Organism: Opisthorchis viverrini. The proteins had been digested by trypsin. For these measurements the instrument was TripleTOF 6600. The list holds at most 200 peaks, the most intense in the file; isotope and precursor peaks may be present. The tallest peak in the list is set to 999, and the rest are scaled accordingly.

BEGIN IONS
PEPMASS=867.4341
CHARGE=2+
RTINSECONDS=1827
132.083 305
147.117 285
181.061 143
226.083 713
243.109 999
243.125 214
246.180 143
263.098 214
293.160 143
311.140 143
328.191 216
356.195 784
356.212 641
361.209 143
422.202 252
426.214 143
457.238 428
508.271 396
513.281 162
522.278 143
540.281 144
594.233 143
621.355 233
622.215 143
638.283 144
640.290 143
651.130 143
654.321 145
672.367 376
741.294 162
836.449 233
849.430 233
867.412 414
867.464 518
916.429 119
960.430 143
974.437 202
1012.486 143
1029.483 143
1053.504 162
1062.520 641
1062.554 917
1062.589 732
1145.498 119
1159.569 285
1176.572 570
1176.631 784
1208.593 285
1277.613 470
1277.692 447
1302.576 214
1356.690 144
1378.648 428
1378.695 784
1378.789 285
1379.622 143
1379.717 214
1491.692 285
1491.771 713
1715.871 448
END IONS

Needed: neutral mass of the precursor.
That works out to 1732.854 Da: (m/z − 1.00728) × 2.

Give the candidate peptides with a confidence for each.
NQLTTNPENTIFDVK
Certainty: 0.99

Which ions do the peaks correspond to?
226.083 is b2-NH3, 243.109 is b2, 246.180 is y2, 328.191 is a3, 356.195 is b3, 361.209 is y3, 457.238 is b4, 508.271 is y4, 540.281 is b5-H2O, 621.355 is y5, 654.321 is b6-H2O, 836.449 is y7, 1012.486 is b9, 1062.554 is y9, 1159.569 is y10-NH3, 1176.572 is y10, 1208.593 is b11-H2O, 1277.613 is y11, 1378.695 is y12, 1491.771 is y13

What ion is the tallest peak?
At m/z 243.109: b2, corresponding to the first 2 residues (NQ), charge 1+.

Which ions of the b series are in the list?
b2, b3, b4 and b9.